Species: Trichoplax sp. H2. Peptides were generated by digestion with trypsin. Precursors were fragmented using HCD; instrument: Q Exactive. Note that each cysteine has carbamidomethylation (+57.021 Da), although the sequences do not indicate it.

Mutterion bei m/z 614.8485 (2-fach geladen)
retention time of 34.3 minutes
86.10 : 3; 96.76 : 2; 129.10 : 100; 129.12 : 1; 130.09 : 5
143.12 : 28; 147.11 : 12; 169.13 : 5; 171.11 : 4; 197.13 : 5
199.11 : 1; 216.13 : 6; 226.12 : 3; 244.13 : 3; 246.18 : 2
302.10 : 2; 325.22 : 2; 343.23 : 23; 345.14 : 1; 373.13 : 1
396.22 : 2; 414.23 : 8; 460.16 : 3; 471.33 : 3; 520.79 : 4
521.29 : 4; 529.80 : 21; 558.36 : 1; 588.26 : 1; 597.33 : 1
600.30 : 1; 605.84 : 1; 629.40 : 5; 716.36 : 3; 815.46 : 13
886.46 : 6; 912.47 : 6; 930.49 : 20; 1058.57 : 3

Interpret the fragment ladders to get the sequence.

Precursor m/z 614.8485, charge 2+, neutral mass 1227.682 Da.

Beginning at water plus a proton (19.018), read the y ions from the C-terminus:
y1 147.11: +128.09 = K
y2 246.18: +99.07 = V
y3 343.23: +97.05 = P
y4 471.33: +128.10 = K
y5 558.36: +87.03 = S
y6 629.40: +71.04 = A
y? 815.46: +186.06 = maybe W, or A + D, or E + G; order not shown
y? 930.49: +115.03 = D
y? 1058.57: +128.08 = K
Between the last y ion and the whole peptide (MH+): 170.12 = maybe A + V, or G + L/I; order not shown

Beginning at a proton (1.007), read the b ions from the N-terminus:
b2 171.11: +170.10 = maybe A + V, or G + L/I; order not shown
b4 414.23: +243.12 = maybe D + K, or G + W, or R + S; order not shown
b? 600.30: +186.07 = maybe W, or A + D, or E + G; order not shown
b? 886.46: +286.16 = a gap, left open
Delta mass, final b ion to full peptide (MH+ minus water): 324.22 = a gap, left open

Partial sequence: (170.10 Da)KD(186.07 Da)ASKPVK.

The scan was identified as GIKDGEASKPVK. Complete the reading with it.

GI weighs 170.106, for the gap of 170.10.
GE weighs 186.064, for the gap of 186.07.
The peptide's calculated mass is 1227.682 Da.

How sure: high, 99%
Peak assignments:
m/z 86.10: L/I immonium
m/z 129.10: y1-H2O
m/z 130.09: y1-NH3
m/z 143.12: a2
m/z 147.11: y1
m/z 169.13: int. PV-CO
m/z 171.11: b2
m/z 197.13: int. PV
m/z 216.13: int. SK
m/z 244.13: int. KD
m/z 246.18: y2
m/z 302.10: int. DGE
m/z 325.22: y3-H2O
m/z 343.23: y3
m/z 345.14: int. GEAS
m/z 373.13: int. DGEA
m/z 396.22: b4-H2O
m/z 414.23: b4
m/z 471.33: y4
m/z 520.79: y10-H2O 2+
m/z 521.29: y10-NH3 2+
m/z 529.80: y10 2+
m/z 558.36: y5
m/z 600.30: b6
m/z 605.84: precursor-H2O 2+
m/z 629.40: y6
m/z 815.46: y8
m/z 886.46: b9
m/z 912.47: y9-H2O
m/z 930.49: y9
m/z 1058.57: y10